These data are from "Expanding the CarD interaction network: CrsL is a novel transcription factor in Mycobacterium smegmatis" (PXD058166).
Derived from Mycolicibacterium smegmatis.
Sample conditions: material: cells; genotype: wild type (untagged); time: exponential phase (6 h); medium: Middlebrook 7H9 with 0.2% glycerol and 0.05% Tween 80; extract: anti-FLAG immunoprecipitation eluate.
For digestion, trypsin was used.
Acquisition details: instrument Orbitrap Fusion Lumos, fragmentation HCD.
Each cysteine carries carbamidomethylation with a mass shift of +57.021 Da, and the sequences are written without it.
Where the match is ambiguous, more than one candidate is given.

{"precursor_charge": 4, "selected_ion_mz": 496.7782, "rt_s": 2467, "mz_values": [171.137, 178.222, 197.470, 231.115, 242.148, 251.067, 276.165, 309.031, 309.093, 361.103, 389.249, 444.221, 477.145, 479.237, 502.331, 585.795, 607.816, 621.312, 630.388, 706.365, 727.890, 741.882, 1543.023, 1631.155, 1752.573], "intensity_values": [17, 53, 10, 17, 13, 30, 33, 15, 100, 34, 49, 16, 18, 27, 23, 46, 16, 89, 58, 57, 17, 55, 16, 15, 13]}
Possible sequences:
  GSDRVVVRDGEAIGALLTR: probable, 90%
Modified residues: none; Elemental formula: C83H146N28O28; Share of listed intensity explained: 51%; Backbone bonds with an ion: 7 of 18; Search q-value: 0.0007; Protein match: Probable cell division protein WhiA (whiA, A0QWV9); Organism: Mycolicibacterium smegmatis; Order taken from the database: G1-E11, T18-R19
Matched peaks: 621.312 b(12) 2+, 630.388 y(6), 706.365 b(14) 2+, 741.882 b(15) 2+, 389.249 y(3), 585.795 b(11) 2+, 276.165 y(2), 502.331 y(4), 242.148 internal-AIG